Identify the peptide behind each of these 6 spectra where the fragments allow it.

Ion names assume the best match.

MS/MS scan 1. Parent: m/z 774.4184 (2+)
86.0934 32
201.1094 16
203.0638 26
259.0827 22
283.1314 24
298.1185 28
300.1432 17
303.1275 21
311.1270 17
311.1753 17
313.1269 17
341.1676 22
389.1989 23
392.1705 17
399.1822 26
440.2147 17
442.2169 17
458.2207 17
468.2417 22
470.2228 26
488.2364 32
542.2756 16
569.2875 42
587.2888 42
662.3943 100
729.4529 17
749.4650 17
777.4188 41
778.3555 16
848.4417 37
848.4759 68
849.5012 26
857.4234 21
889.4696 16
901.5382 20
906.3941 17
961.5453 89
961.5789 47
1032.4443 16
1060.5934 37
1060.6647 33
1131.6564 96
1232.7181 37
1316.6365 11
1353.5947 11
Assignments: y6 (662.3943); y7 (777.4188); y8 (848.4759); y9 (961.5453); y11 (1131.6564); y12 (1232.7181); b2 (203.0638); b5 (488.2364); b4-H2O (399.1822); b5-H2O (470.2228); b6-H2O (569.2875)
Ranking:
  SDLTAVLADFGLAVR (prob. 0.99)

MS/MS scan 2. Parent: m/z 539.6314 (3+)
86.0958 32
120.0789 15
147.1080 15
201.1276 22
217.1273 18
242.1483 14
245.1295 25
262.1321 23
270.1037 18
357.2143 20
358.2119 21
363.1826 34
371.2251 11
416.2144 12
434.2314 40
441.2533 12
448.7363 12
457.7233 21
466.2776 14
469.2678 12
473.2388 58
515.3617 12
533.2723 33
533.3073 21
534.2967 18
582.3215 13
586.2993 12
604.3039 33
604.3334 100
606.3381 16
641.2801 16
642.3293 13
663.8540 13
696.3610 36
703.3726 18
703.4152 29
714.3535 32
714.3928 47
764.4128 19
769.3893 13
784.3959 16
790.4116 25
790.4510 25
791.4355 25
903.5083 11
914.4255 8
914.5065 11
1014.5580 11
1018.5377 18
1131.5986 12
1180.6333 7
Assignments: y3 (363.1826); y4 (434.2314); y6 (604.3334); y9 (903.5083); y10 (1018.5377); b2 (242.1483); b6 (714.3928); b8 (914.5065); y4-H2O (416.2144); b5-NH3 (582.3215); b6-H2O (696.3610); internal SVAV (357.2143); internal LPF (358.2119); internal PFID (473.2388); immonium L/I (86.0958); immonium F (120.0789)
Ranking:
  QLPFIDISVAVATDK (prob. 0.99)

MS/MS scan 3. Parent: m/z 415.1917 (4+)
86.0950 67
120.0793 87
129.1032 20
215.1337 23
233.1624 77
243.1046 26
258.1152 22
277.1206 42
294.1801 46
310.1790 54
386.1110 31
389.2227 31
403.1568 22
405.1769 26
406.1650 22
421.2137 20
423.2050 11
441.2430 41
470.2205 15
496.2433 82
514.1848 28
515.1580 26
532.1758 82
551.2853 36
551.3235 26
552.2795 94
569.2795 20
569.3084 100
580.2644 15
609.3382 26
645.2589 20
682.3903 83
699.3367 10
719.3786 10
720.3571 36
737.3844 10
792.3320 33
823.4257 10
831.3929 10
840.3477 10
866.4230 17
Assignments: y2 (310.1790); y4 (496.2433); y6 (737.3844); y7 (866.4230); b2 (243.1046); b4 (532.1758); b5 (645.2589); b6 (792.3320); y1-H2O (129.1032); y3-H2O (421.2137); y6-H2O (719.3786); y6-NH3 (720.3571); y11-H2O(2+) (699.3367); b3-NH3 (386.1110); b4-NH3 (515.1580); internal FEQ (405.1769); immonium L/I (86.0950); immonium F (120.0793)
Ranking:
  QNC[+57.0215]ELFEQLGEYK (prob. 0.99)

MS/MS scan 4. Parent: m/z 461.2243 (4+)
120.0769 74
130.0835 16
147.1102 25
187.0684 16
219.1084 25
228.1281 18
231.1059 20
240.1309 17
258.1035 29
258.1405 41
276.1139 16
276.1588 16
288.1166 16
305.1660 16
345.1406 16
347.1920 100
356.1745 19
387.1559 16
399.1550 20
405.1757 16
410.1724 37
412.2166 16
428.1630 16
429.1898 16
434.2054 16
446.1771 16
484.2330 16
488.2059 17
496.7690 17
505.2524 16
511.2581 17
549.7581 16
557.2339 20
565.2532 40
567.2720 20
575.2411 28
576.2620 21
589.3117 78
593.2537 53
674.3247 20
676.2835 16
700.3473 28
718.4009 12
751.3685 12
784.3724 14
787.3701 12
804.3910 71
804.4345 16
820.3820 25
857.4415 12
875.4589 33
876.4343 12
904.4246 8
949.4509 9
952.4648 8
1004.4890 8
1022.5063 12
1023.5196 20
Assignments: y1 (147.1102); y2 (276.1588); y3 (347.1920); y5 (589.3117); y8 (875.4589); y9 (1022.5063); b6 (593.2537); b8 (820.3820); y2-H2O (258.1405); y6-NH3 (700.3473); y7-NH3 (787.3701); y8-H2O (857.4415); y9-H2O (1004.4890); y10-NH3(2+) (567.2720); b6-H2O (575.2411); b7-H2O (674.3247); b9-H2O (949.4509); internal TGE (288.1166); internal SQE (345.1406); internal GEAF (405.1757); internal QFAS (434.2054)
Ranking:
  STGEAFVQFASQEIAEK (prob. 0.90)

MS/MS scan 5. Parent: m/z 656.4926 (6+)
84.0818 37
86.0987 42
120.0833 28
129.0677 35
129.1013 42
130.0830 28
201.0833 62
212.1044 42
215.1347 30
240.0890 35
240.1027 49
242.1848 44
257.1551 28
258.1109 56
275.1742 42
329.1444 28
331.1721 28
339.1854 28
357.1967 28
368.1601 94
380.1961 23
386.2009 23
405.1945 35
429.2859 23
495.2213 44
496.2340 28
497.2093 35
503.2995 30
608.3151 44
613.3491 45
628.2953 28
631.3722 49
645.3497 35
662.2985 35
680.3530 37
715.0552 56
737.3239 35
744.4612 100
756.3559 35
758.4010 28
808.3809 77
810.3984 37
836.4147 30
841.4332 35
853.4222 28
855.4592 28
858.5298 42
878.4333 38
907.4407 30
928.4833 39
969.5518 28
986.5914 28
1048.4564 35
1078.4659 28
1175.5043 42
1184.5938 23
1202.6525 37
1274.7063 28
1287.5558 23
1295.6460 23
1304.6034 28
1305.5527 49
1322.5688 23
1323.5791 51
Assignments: y2 (275.1742); y5 (631.3722); y6 (744.4612); y8 (986.5914); y10 (1202.6525); b2 (258.1109); b11 (1322.5688); y1-H2O (129.1013); y3-H2O (386.2009); y8-NH3 (969.5518); y20-NH3(2+) (1184.5938); b3-H2O (368.1601); b11-NH3 (1305.5527); internal QEA (329.1444); internal EHID (495.2213); immonium K-NH3 (84.0818); immonium L/I (86.0987)
Ranking:
  EQQEAIEHIDEVQNEIDRLNEQASEEILKVEQK (prob. 0.60)

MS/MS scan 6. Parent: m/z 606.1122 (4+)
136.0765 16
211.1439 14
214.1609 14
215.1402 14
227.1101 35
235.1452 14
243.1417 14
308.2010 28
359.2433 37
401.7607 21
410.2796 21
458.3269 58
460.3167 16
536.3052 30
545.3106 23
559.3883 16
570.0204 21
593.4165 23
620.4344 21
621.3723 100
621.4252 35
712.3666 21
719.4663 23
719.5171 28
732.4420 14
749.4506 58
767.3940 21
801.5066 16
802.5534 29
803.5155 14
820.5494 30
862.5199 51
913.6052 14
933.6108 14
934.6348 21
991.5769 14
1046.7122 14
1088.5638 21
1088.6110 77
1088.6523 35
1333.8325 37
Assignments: y3 (359.2433); y5 (621.3723); y6 (749.4506); y7 (862.5199); y8 (991.5769); y9 (1088.6110); b4 (410.2796); b8 (820.5494); b9 (933.6108); b10 (1046.7122); b13 (1333.8325); y9-NH3(2+) (536.3052); b8-NH3 (803.5155); b8-H2O(2+) (401.7607); internal PPL (308.2010); immonium Y (136.0765)
Ranking:
  KLAPPLVTLLSAEPELQYVALR (prob. 0.90)

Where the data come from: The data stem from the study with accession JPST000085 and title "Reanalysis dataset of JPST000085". Sampled organism(s): Homo sapiens. Deep single-shot proteome profiling of a human induced pluripotent stem cell line using a two-meter monolithic silica C18 capillary column without prefractionation. There are no experimental groups; runs appear to be repeated analyses of three samples. Digestion of the proteins employed trypsin. Spectra from TripleTOF 5600.